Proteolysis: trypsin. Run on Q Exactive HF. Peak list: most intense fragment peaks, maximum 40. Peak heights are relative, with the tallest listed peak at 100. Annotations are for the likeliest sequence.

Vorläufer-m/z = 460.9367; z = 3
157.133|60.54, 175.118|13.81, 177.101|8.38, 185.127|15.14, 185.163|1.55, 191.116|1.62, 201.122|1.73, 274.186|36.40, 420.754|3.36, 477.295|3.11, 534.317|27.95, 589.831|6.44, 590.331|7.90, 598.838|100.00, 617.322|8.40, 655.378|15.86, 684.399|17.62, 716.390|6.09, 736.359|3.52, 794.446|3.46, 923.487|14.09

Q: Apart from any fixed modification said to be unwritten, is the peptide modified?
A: None to report.

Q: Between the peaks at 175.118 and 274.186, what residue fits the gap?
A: Delta = 99.068; match: valine (V) (residue mass 99.068).

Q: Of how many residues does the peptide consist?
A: The peptide has 12 residues.

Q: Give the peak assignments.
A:
y1 +R 175.12
y2 +V 274.19
y6 684.40
y7^2 +R 420.75
y8^2 +I 477.30
y9^2 +N 534.32
y10^2 +E 598.84
y11^2 +L 655.38
b2 +AL 185.13
b7 794.45
y10-18^2 589.83
a2 157.13
y10-18^2 M+1 590.33

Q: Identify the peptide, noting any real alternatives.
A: ALENIRPALEVR
ID confidence: 0.99